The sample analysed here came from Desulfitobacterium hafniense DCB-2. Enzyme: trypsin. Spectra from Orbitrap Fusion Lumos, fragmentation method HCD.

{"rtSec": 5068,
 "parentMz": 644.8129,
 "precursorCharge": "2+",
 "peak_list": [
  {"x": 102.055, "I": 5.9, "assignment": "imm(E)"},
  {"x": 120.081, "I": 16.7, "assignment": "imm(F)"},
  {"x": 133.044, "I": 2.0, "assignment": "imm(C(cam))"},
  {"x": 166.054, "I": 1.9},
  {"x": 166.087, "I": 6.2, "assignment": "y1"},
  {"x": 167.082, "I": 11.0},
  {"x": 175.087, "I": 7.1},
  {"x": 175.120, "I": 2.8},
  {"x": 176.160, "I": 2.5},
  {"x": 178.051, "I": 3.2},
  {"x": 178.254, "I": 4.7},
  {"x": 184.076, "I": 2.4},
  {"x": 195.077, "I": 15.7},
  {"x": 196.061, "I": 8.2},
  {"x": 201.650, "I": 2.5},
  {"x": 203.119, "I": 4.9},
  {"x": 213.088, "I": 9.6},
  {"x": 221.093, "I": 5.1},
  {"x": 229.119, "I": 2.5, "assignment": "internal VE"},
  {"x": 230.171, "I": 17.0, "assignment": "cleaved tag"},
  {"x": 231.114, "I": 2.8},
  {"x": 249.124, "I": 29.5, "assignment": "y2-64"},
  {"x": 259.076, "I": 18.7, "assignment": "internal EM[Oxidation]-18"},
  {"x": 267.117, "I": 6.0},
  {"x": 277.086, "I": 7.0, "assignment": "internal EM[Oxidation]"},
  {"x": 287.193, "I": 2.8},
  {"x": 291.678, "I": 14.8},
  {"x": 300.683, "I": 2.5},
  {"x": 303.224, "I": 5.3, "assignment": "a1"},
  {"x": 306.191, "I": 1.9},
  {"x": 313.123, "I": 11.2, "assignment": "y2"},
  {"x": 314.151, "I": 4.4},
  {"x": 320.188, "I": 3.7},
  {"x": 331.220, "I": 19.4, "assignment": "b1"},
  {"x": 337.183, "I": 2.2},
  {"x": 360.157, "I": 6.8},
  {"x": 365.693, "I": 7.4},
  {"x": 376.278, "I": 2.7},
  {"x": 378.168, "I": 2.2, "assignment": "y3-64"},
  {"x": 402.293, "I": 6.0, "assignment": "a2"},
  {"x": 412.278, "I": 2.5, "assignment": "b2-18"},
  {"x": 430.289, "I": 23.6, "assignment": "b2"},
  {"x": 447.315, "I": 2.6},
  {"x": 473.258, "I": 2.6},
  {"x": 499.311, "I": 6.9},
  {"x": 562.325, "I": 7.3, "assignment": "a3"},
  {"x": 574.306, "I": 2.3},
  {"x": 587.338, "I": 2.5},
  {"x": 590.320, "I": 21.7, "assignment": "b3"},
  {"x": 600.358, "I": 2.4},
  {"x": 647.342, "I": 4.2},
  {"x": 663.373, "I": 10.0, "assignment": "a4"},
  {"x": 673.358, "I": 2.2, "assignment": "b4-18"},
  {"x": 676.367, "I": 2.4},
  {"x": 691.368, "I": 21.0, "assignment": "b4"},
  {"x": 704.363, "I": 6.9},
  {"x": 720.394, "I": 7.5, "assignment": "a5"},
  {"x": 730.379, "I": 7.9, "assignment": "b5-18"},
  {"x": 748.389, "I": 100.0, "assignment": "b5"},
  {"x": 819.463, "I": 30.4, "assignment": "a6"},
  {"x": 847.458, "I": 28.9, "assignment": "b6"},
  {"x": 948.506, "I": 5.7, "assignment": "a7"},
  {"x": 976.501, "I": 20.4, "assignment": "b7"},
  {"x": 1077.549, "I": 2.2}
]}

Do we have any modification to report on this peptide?
Yes, the peptide bears a TMT 6/10/11-plex tag on the N-terminus, carbamidomethylation on C3 and oxidation on M8.

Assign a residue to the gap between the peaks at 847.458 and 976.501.
Measured gap 129.043 versus residue mass 129.043: a match to glutamate (E).

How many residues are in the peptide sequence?
Its length is 9 residues.

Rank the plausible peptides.
[TMT6plex]-TVC[Carbamidomethyl]TGVEM[Oxidation]F
Confidence: 0.99

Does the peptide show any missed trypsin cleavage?
Missed sites: 0.

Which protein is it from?
Elongation factor Tu (tuf, B8G1W4), residues 260 to 268.

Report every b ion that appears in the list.
b1, b2, b3, b4, b5, b6 and b7.